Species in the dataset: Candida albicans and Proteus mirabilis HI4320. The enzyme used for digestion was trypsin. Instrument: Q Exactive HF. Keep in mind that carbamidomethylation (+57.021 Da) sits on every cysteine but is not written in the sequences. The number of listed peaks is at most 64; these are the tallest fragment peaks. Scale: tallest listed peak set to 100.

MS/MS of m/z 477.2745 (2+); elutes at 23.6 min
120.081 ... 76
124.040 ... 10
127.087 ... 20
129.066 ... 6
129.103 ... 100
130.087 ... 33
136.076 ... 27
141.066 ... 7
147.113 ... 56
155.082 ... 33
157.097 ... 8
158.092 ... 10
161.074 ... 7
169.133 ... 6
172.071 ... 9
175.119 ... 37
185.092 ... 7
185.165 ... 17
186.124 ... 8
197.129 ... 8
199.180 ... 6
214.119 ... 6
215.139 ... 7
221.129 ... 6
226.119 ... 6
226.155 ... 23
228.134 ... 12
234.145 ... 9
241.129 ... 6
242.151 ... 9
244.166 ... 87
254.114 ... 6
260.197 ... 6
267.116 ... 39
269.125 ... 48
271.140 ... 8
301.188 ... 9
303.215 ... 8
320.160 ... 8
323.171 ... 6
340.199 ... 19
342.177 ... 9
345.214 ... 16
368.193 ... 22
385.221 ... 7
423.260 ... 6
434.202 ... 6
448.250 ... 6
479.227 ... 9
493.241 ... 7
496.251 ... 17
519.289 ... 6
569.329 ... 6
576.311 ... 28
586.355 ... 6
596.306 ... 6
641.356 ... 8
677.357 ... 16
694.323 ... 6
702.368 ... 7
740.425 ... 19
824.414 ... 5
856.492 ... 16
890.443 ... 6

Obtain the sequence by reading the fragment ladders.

Precursor m/z 477.2745, charge 2+, neutral mass 952.534 Da.

Reading the y ions from the C-terminus, with water plus a proton (19.018) as the start:
y1 147.113: +128.095 = K
y2 244.166: +97.053 = P
y3 345.214: +101.048 = T
y5 586.355: +241.141 = a gap, perhaps L/I + Q
y? 856.492: +270.137 = a gap, perhaps N + R
What is left from the last y ion to MH+: 97.05 = P

Beginning at a proton (1.007), read the b ions from the N-terminus:
b2 155.082: +154.075 = a gap, perhaps G + P
b3 269.125: +114.043 = N
b4 368.193: +99.068 = V
b5 496.251: +128.058 = Q

b 155.082 plus y 856.492 differs from the neutral mass plus two protons by 57.02 = G
b 496.251 plus y 345.214 differs from the neutral mass plus two protons by 113.08 = L/I

Peptide match PGNVQLTPK; calc. mass 952.534 Da. The mass differences alone cannot distinguish L from I.

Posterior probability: 99%
Annotated peaks:
mz,ion
147.113,y_1
244.166,y_2
345.214,y_3
586.355,y_5
856.492,y_8
155.082,b_2
269.125,b_3
368.193,b_4
496.251,b_5
129.103,y_1-H2O
130.087,y_1-NH3
226.155,y_2-H2O
569.329,y_5-NH3
479.227,b_5-NH3
127.087,a_2
241.129,a_3
340.199,a_4
271.140,internal-GNV
342.177,internal-NVQ